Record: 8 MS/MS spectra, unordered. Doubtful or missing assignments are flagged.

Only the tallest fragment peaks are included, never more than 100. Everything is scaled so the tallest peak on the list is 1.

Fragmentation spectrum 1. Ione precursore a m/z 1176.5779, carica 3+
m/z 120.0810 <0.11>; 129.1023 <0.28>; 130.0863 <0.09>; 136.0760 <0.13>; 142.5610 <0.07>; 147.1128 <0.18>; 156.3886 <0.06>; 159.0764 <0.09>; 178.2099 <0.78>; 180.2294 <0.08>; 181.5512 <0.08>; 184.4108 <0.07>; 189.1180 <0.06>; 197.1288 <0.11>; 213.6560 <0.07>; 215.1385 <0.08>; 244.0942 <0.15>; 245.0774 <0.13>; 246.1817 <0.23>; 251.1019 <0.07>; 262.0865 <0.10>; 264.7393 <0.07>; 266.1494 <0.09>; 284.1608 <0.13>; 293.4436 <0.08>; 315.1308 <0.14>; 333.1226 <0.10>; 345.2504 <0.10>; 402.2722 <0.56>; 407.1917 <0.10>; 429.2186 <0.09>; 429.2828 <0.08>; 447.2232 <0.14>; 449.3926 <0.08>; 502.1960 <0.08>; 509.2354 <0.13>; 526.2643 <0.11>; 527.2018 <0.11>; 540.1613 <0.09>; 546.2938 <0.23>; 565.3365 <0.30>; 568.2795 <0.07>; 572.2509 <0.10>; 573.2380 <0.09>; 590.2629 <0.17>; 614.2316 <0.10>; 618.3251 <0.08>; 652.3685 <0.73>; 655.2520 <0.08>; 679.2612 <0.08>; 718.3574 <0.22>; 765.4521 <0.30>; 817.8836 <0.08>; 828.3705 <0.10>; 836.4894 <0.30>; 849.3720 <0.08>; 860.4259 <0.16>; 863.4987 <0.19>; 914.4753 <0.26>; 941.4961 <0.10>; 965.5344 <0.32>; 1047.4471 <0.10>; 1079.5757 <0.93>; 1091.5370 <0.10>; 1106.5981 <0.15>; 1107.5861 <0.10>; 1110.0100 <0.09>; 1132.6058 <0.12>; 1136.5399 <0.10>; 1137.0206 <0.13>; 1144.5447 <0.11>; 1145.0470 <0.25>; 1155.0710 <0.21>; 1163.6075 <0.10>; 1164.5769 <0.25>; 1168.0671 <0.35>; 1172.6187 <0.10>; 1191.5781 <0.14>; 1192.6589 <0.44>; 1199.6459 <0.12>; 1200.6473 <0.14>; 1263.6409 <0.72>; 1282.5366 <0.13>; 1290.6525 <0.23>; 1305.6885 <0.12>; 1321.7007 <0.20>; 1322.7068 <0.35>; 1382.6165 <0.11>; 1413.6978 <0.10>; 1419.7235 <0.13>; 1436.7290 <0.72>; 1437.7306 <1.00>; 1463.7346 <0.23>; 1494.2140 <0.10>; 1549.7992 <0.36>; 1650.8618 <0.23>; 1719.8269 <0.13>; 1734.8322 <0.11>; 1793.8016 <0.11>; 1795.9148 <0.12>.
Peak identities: none made
Proposed peptide: no peptide assigned

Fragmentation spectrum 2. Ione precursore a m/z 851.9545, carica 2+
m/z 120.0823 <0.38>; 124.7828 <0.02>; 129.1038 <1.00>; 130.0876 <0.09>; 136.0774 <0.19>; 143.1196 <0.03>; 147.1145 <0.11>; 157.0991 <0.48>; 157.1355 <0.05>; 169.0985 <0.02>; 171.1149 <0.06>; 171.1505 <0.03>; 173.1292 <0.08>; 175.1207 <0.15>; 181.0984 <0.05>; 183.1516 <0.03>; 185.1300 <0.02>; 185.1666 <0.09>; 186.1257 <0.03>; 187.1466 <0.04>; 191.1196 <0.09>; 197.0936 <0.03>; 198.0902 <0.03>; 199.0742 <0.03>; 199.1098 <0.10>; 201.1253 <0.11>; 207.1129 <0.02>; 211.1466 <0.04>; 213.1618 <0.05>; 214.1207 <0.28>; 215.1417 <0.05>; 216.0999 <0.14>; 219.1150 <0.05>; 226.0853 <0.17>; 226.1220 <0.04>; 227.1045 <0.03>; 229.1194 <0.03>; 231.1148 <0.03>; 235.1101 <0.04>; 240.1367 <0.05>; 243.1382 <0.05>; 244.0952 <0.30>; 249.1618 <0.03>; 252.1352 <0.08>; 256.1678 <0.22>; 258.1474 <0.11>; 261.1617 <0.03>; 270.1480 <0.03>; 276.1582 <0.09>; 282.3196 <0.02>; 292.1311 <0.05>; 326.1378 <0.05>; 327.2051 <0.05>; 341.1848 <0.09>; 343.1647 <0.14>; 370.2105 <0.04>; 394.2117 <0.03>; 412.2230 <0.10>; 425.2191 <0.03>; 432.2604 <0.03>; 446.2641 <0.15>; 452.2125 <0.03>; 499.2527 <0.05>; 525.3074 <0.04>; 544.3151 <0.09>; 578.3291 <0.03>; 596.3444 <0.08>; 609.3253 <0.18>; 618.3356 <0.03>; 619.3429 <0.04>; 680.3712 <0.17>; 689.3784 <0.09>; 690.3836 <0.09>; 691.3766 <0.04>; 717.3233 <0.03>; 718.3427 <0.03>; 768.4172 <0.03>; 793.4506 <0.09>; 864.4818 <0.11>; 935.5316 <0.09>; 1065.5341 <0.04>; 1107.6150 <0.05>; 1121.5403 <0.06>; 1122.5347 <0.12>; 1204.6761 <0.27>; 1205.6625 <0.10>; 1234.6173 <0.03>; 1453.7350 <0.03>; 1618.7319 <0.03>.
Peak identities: y1-H2O 129.1038, y1-NH3 130.0876, immonium Y 136.0774, y1 147.1145, int AAA 214.1207, int PTA-H2O 252.1352, int AAL 256.1678, y2-H2O 258.1474, int PTA 270.1480, y2 276.1582, int AYG 292.1311, int AAAL 327.2051, int PTAA 341.1848, b3 370.2105, int PTAAA 412.2230, y4 446.2641, b4 499.2527, int PTAAAL 525.3074, y5 609.3253, y6 680.3712, y7 793.4506, y8 864.4818, y9 935.5316, y11 1107.6150, y12 1204.6761, y12+i 1205.6625
Proposed peptide: [Acetyl]-IVN[Deamidated]EPTAAALAYGIEK, fairly confident

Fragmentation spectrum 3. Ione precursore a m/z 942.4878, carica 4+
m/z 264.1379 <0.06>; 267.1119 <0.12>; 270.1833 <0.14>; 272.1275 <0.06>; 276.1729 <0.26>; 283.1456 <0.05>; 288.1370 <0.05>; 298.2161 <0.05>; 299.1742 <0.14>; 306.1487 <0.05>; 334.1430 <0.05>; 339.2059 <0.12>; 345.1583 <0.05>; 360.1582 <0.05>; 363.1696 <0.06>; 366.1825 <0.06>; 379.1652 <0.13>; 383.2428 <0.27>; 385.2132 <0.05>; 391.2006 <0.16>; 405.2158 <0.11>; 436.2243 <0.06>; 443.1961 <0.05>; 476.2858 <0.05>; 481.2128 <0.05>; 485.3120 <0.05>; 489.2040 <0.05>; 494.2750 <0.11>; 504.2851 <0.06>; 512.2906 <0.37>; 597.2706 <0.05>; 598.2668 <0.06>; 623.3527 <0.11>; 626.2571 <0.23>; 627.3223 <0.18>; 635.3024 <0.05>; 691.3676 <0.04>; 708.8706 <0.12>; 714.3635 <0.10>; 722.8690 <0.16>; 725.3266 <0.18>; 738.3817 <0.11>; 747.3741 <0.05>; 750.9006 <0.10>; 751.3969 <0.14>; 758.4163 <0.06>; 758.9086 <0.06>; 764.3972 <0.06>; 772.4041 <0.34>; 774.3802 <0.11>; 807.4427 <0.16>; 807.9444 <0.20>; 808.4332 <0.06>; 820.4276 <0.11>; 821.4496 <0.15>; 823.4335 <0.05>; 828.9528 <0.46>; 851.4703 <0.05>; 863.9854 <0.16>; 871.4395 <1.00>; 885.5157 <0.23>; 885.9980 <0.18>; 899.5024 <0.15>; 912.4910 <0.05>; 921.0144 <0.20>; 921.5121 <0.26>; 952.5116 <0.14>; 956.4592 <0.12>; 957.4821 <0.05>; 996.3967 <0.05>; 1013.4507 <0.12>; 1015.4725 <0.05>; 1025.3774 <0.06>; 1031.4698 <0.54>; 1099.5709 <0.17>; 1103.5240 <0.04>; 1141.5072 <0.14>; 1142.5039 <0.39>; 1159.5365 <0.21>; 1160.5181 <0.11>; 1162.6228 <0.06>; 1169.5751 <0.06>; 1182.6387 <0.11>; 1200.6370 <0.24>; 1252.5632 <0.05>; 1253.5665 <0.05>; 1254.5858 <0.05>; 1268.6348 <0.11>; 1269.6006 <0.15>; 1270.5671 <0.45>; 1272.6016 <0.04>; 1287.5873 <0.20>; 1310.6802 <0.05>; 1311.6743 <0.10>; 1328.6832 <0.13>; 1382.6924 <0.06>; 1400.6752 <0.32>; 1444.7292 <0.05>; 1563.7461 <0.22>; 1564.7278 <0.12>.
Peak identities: none made
Proposed peptide: no confident match

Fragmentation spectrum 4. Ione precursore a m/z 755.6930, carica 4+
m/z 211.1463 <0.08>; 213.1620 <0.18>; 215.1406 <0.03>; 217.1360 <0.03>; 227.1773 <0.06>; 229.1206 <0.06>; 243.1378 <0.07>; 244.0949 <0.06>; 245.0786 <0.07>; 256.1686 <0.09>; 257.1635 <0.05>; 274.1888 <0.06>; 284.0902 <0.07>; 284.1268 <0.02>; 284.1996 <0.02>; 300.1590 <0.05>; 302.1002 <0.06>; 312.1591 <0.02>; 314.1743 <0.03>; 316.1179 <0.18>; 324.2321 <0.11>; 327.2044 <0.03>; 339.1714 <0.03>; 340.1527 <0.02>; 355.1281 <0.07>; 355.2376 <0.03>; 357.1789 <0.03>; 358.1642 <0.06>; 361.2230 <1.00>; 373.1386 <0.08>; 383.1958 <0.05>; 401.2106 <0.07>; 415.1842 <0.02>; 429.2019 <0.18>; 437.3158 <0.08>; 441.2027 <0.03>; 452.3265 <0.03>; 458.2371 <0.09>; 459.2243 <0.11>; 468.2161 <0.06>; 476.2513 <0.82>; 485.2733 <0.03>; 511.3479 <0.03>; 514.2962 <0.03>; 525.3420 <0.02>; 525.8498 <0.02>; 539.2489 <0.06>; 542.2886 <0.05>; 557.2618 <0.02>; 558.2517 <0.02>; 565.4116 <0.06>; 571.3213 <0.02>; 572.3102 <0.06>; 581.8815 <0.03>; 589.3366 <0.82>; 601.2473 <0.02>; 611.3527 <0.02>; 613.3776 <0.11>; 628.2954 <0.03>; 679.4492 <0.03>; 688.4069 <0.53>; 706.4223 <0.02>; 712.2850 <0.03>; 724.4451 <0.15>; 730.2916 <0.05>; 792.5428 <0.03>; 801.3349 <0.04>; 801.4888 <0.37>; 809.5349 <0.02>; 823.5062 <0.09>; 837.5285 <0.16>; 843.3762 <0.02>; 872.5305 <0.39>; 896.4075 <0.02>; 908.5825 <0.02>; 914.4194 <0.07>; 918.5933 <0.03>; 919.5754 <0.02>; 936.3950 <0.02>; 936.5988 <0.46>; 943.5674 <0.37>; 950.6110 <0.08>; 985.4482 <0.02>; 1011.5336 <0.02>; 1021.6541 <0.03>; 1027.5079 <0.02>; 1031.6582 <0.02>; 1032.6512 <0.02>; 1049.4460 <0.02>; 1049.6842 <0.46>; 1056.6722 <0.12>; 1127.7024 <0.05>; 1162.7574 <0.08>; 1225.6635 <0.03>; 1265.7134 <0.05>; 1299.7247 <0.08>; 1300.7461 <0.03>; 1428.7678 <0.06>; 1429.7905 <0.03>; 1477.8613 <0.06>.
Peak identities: int PL 211.1463, b2 213.1620, int IE-CO 215.1406, int LL 227.1773, int DI 229.1206, int IE 243.1378, int GDA 244.0949, int ED 245.0786, int ALA 256.1686, y2-NH3 257.1635, y2 274.1888, int EGD-H2O 284.0902, int ALV 284.1996, int IEG 300.1590, int EGD 302.1002, int IAE 314.1743, int AED 316.1179, int PLL 324.2321, int ALAA 327.2044, int EDI-H2O 340.1527, int AALV 355.2376, int GDAL 357.1789, int EDI 358.1642, y3 361.2230, int EGDA 373.1386, int DIEG 415.1842, int IAED 429.2019, int PLLI 437.3158, int KPLL 452.3265, y4-H2O 458.2371, y4-NH3 459.2243, y4 476.2513, b5 485.2733, b10(2+) 525.3420, b10(2+)+i 525.8498, y5-H2O 571.3213, y5-NH3 572.3102, b11(2+) 581.8815, y5 589.3366, b6 613.3776, y6 688.4069, y7 801.4888, b8 823.5062, y8 872.5305, b9-H2O 918.5933, b9-NH3 919.5754, b9 936.5988, y9 943.5674, b10-H2O 1031.6582, b10-NH3 1032.6512, b10 1049.6842, y10 1056.6722, y11 1127.7024, b11 1162.7574, y12-NH3 1225.6635, y13 1299.7247, y13+i 1300.7461, y14 1428.7678, y14+i 1429.7905, b14 1477.8613
Proposed peptide: VLGTNKPLLIIAEDIEGDALAALVLN[Deamidated]SVR picked at isotope +1, confident

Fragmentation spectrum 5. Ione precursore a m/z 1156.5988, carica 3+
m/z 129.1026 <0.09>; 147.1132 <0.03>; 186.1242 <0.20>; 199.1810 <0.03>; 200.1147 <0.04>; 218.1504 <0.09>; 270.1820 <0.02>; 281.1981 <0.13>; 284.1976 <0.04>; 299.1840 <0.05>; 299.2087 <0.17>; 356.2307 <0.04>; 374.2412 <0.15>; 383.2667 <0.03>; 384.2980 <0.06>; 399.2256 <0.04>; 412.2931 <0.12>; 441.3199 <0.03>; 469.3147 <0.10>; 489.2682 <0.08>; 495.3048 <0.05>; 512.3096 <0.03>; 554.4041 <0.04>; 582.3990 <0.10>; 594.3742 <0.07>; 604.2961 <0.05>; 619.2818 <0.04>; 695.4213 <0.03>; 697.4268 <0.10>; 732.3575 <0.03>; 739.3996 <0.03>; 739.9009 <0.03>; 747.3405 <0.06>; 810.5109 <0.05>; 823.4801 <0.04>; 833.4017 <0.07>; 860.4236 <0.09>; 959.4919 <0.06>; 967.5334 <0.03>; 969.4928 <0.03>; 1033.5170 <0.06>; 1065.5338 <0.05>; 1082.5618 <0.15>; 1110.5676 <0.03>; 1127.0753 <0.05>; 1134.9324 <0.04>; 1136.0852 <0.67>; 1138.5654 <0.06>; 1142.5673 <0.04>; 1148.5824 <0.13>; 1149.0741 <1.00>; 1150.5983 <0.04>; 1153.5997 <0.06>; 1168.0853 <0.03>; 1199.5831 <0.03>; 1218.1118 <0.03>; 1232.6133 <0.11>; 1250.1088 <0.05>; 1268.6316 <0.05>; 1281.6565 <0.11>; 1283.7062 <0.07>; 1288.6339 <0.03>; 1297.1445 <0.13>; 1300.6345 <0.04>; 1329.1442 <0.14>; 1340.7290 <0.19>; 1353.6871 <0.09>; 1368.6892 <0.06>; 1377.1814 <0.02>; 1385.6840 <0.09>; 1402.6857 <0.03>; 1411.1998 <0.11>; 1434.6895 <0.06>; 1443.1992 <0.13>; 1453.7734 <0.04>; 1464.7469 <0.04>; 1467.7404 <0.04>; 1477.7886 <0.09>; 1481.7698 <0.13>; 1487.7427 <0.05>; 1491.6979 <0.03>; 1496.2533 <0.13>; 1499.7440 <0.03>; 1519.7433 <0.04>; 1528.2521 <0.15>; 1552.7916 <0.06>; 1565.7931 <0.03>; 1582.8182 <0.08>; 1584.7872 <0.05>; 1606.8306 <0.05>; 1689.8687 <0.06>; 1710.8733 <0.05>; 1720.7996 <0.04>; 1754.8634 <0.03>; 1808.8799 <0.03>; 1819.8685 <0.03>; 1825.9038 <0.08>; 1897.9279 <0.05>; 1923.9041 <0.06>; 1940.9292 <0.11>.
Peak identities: b2 186.1242, b3-H2O 281.1981, int IIG 284.1976, b3 299.2087, a4 384.2980, int IGID 399.2256, b4 412.2931, a5 441.3199, b5 469.3147, a6 554.4041, b6 582.3990, y6 619.2818, b7 697.4268, y14(2+) 739.3996, y14(2+)+i 739.9009, y7 747.3405, b8 810.5109, y8 860.4236, y9 959.4919, y18(2+) 969.4928, y21-CH4SO(2+) 1110.5676, precursor-CH4SO(3+) 1134.9324, y21(2+) 1142.5673, precursor-NH3(3+) 1150.5983, y22(2+) 1199.5831, y23-CH4SO(2+) 1218.1118, y23(2+) 1250.1088, y24-CH4SO(2+) 1268.6316, y12 1283.7062, y25-CH4SO(2+) 1297.1445, y24(2+) 1300.6345, y25(2+) 1329.1442, y13 1340.7290, y26-CH4SO(2+) 1353.6871, y26-NH3(2+) 1377.1814, y26(2+) 1385.6840, y27-CH4SO(2+) 1411.1998, y27-NH3(2+) 1434.6895, y27(2+) 1443.1992, y28-CH4SO(2+) 1467.7404, y14 1477.7886, b28(2+) 1481.7698, y29-CH4SO(2+) 1496.2533, y28(2+) 1499.7440, y29-NH3(2+) 1519.7433, y29(2+) 1528.2521, y30-CH4SO(2+) 1552.7916, b16-H2O 1582.8182, y30(2+) 1584.7872, y15 1606.8306, y16-CH4SO 1689.8687
Proposed peptide: GKIIGIDLGTTNSC[Carbamidomethyl]VAIM[Oxidation]EHGKPVVIQNSEGGR picked at isotope +1, confident

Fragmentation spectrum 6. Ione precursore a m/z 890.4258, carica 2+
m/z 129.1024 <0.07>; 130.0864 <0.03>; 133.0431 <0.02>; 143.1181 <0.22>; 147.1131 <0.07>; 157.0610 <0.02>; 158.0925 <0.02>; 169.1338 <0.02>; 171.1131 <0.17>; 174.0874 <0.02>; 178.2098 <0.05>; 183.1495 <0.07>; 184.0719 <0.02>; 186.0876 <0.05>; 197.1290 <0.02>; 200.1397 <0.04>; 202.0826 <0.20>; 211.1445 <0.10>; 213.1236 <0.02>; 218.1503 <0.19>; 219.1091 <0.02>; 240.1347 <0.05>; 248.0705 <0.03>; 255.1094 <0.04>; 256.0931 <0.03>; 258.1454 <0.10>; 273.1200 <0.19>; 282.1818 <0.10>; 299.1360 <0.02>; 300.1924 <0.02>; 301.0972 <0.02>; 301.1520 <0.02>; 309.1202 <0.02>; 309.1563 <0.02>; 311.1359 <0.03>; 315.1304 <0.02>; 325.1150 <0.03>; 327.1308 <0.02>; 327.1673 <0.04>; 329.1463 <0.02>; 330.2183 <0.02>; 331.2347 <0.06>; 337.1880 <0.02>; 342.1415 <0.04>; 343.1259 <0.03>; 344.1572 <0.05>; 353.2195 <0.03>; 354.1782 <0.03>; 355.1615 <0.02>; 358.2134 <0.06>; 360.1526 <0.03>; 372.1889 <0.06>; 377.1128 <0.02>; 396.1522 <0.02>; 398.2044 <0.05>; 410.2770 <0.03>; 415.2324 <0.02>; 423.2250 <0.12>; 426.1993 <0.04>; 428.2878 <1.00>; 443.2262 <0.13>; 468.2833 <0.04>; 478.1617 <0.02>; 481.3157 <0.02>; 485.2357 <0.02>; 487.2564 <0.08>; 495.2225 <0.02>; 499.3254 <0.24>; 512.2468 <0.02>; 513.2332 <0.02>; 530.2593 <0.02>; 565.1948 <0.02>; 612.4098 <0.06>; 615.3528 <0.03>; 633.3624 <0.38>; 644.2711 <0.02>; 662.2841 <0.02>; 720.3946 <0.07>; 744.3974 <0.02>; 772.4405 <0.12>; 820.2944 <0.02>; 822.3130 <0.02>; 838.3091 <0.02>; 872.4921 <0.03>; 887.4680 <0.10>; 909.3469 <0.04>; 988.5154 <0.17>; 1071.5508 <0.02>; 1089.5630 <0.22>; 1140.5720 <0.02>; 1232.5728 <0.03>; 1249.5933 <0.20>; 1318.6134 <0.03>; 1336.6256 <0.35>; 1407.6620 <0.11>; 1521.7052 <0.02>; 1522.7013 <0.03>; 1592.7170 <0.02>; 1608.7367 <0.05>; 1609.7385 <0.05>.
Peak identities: y1-H2O 129.1024, y1-NH3 130.0864, immonium C(cam) 133.0431, a2 143.1181, y1 147.1131, int NA-CO 158.0925, b2 171.1131, int SN-CO 174.0874, int PL-CO 183.1495, int SN-H2O 184.0719, int NA 186.0876, y2-H2O 200.1397, int SN 202.0826, int PL 211.1445, y2 218.1503, b3-H2O 240.1347, int SC[Carbamidomethyl] 248.0705, int SNA-H2O 255.1094, b3 258.1454, int SNA 273.1200, int LAP 282.1818, int VSN 301.1520, y3 331.2347, int APLA 353.2195, b4-H2O 354.1782, b4-NH3 355.1615, int SNAS 360.1526, b4 372.1889, int TN[Deamidated]C[Carbamidomethyl] 377.1128, y4-H2O 410.2770, a5 415.2324, b5-NH3 426.1993, y4 428.2878, b5 443.2262, int C[Carbamidomethyl]TTN[Deamidated] 478.1617, y5 499.3254, b6-H2O 512.2468, b6-NH3 513.2332, b6 530.2593, y6 612.4098, y7 772.4405, y8 887.4680, y9 988.5154, y10-H2O 1071.5508, y10 1089.5630, y11-NH3 1232.5728, y11 1249.5933, y12-H2O 1318.6134, y12 1336.6256, y13 1407.6620, y14 1521.7052, y14+i 1522.7013, y15 1608.7367, y15+i 1609.7385
Proposed peptide: AVSNASC[Carbamidomethyl]TTN[Deamidated]C[Carbamidomethyl]LAPLAK picked at isotope +1, confident

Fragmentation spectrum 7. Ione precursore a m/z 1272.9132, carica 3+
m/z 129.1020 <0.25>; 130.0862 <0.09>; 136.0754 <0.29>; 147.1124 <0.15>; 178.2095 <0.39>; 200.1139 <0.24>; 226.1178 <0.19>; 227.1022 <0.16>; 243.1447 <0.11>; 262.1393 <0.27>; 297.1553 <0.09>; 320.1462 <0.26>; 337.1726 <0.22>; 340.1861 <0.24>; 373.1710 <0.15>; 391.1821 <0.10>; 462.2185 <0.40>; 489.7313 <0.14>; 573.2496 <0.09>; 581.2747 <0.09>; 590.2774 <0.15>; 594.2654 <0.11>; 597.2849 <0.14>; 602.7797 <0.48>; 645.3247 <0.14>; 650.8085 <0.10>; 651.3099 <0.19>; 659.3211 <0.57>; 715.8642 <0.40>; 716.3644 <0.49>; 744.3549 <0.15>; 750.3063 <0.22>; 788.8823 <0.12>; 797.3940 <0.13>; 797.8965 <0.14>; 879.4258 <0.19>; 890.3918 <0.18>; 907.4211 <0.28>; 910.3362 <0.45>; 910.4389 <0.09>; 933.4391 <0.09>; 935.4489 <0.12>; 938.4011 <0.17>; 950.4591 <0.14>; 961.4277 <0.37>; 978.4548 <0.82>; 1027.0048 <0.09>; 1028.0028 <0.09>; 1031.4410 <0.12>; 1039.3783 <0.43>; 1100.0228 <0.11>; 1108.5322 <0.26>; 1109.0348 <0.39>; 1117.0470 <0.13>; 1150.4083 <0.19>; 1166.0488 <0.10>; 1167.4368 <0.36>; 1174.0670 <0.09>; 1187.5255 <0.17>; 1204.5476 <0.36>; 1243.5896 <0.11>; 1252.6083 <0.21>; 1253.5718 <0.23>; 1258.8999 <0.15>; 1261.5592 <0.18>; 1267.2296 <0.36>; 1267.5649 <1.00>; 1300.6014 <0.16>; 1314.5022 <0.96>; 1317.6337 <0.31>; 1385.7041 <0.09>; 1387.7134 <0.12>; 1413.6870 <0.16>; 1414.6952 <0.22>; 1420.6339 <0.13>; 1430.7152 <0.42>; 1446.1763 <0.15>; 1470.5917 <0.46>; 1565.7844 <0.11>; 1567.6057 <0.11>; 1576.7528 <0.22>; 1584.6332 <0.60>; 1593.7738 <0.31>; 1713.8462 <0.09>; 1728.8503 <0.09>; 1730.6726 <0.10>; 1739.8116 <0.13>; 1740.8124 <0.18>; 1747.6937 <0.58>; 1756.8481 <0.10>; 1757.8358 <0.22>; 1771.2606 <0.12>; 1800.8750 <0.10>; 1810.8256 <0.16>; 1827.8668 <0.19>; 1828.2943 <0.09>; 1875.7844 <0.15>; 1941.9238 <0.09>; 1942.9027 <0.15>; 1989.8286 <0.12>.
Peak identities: y1-H2O 129.1020, y1-NH3 130.0862, immonium Y 136.0754, y1 147.1124, int PE 227.1022, int NK 243.1447, y2 262.1393, b2-NH3 320.1462, b2 337.1726, int PEL 340.1861, y3-H2O 373.1710, y3 391.1821, y4 462.2185, b7(2+) 489.7313, y5-NH3 573.2496, y5 590.2774, b9-NH3(2+) 594.2654, b4 597.2849, b9(2+) 602.7797, b10-NH3(2+) 650.8085, b10(2+) 659.3211, b11(2+) 715.8642, b11(2+)+i 716.3644, b5 744.3549, y6 750.3063, b12-NH3(2+) 788.8823, b12(2+) 797.3940, b12(2+)+i 797.8965, a6 879.4258, b6-NH3 890.3918, b6 907.4211, y7 910.3362, y15(2+) 938.4011, a7 950.4591, b7-NH3 961.4277, b7 978.4548, b16-NH3(2+) 1027.0048, y8 1039.3783, b17-NH3(2+) 1108.5322, b17-NH3(2+)+i 1109.0348, b17(2+) 1117.0470, y9-NH3 1150.4083, y9 1167.4368, b18(2+) 1174.0670, b9-NH3 1187.5255, b9 1204.5476, b20-NH3(2+) 1243.5896, precursor-NH3(3+) 1267.2296, precursor-NH3(3+)+i 1267.5649, b10-NH3 1300.6014, y10 1314.5022, b10 1317.6337, b11-NH3 1413.6870, b11-NH3+i 1414.6952, b11 1430.7152, y12 1470.5917, a12 1565.7844, y13-NH3 1567.6057, b12-NH3 1576.7528, y13 1584.6332, b12 1593.7738, a13 1728.8503, y14-NH3 1730.6726, b13-NH3 1739.8116, y28(2+) 1740.8124, y14 1747.6937, b13 1756.8481, b13+i 1757.8358, b14-NH3 1810.8256, b14 1827.8668, y15 1875.7844, b15 1941.9238, b15+i 1942.9027, y16 1989.8286
Proposed peptide: [Acetyl]-R[Deamidated]HPYFYAPELLYYANKYNGVFQEC[Carbamidomethyl]C[Carbamidomethyl]QAEDK, confident

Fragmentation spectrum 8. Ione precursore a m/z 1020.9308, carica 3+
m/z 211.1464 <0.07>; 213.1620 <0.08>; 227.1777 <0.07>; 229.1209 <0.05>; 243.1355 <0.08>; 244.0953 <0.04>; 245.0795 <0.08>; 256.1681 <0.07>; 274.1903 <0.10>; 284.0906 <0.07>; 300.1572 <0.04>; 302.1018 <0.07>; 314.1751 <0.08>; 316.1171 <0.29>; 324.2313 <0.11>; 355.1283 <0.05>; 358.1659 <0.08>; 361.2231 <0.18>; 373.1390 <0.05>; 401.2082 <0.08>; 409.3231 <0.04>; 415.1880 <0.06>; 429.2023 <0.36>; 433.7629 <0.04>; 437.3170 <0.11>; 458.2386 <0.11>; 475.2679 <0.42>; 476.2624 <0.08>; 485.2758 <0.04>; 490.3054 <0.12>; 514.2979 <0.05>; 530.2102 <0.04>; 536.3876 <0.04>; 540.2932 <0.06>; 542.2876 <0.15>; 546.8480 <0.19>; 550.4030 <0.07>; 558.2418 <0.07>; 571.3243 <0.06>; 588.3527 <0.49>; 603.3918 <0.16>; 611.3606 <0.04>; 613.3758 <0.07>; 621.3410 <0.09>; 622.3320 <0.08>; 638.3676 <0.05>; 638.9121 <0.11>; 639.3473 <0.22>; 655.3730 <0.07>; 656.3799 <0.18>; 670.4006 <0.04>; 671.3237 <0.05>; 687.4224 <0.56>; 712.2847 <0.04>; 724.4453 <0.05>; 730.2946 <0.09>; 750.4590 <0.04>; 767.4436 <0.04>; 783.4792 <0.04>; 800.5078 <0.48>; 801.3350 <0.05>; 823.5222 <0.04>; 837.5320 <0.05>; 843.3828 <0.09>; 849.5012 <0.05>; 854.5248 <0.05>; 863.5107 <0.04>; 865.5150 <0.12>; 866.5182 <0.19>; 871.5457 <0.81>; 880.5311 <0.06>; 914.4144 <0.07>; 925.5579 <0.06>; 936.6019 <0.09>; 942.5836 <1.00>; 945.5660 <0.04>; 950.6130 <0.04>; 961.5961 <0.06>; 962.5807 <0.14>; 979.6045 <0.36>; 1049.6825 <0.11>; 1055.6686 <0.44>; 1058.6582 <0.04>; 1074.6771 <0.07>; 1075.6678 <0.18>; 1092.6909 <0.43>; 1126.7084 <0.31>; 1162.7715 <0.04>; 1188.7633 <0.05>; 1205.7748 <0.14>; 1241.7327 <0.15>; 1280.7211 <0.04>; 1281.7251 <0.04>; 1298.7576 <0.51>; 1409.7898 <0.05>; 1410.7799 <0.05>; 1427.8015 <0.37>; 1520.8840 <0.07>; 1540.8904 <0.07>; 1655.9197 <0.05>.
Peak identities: int PL 211.1464, int LV 213.1620, a2 227.1777, int DI 229.1209, int IE 243.1355, int GDA 244.0953, int ED 245.0795, int ALA 256.1681, y2 274.1903, int EGD-H2O 284.0906, int IEG 300.1572, int EGD 302.1018, int IAE 314.1751, int AED 316.1171, int PLL 324.2313, int EDI 358.1659, y3 361.2231, int EGDA 373.1390, int DIEG 415.1880, int IAED 429.2023, b8(2+) 433.7629, int PLLI 437.3170, y4-NH3 458.2386, y4 475.2679, b9(2+) 490.3054, b10(2+) 546.8480, int PLLII 550.4030, y5-NH3 571.3243, y5 588.3527, b11(2+) 603.3918, b6-H2O 638.3676, b12(2+) 638.9121, b6-NH3 639.3473, b6 656.3799, y6-NH3 670.4006, y6 687.4224, y7-NH3 783.4792, y7 800.5078, y8-NH3 854.5248, b8 866.5182, y8 871.5457, y9-NH3 925.5579, y9 942.5836, b9-H2O 961.5961, b9-NH3 962.5807, b9 979.6045, y10 1055.6686, b10-H2O 1074.6771, b10-NH3 1075.6678, b10 1092.6909, y11 1126.7084, b11 1205.7748, y12 1241.7327, y13-NH3 1281.7251, y13 1298.7576, y14-H2O 1409.7898, y14-NH3 1410.7799, y14 1427.8015, b14 1520.8840, y15 1540.8904, y16 1655.9197
Proposed peptide: [Acetyl]-VLGTN[Deamidated]KPLLIIAEDIEGDALAALVLNSVR, fairly confident

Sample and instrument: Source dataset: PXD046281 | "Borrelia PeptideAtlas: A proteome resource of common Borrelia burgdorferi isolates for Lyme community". Taxonomy: Borreliella burgdorferi.